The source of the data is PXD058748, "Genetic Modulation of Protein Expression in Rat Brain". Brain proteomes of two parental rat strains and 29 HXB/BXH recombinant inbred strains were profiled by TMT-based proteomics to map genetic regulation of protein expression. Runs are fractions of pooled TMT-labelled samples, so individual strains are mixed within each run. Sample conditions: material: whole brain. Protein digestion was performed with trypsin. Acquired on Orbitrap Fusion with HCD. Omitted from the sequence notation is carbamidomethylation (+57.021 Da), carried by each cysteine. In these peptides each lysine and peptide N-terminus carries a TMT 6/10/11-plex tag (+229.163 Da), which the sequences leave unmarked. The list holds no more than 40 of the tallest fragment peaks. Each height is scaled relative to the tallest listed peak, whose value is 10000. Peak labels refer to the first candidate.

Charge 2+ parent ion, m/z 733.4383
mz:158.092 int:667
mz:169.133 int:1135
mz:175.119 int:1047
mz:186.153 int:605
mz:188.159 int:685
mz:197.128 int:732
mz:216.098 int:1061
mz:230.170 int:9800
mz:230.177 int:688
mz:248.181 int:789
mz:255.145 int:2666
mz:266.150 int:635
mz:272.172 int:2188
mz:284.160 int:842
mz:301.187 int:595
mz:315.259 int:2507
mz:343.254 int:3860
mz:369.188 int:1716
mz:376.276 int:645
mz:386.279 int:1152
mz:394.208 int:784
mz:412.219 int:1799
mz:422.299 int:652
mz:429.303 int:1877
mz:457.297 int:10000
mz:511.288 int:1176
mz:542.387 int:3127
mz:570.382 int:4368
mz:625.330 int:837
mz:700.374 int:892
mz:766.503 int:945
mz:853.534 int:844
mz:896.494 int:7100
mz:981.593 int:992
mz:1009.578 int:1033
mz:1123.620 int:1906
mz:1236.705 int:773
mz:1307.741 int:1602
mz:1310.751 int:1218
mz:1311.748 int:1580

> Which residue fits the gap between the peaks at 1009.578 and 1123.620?
The step is 114.042; asparagine (N) has residue mass 114.043 and matches it.

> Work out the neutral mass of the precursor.
First m/z − 1.00728, then × 2: 1464.862 Da.

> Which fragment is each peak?
158.092 -> y1-NH3, 169.133 -> internal PV-CO, 175.119 -> y1, 197.128 -> internal PV, 216.098 -> internal SQ, 230.170 -> tag ion, 255.145 -> y2-NH3, 266.150 -> internal PVS-H2O, 272.172 -> y2, 284.160 -> internal PVS, 315.259 -> a1, 343.254 -> b1, 369.188 -> y3-NH3, 412.219 -> internal PVSQ, 429.303 -> a2, 457.297 -> b2, 511.288 -> internal PVSQV, 542.387 -> a3, 570.382 -> b3, 625.330 -> internal PVSQVN, 700.374 -> y6, 766.503 -> b5, 853.534 -> b6, 896.494 -> y8, 981.593 -> b7, 1009.578 -> y9, 1123.620 -> y10

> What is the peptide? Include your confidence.
1) LNIPVSQVNPR	secure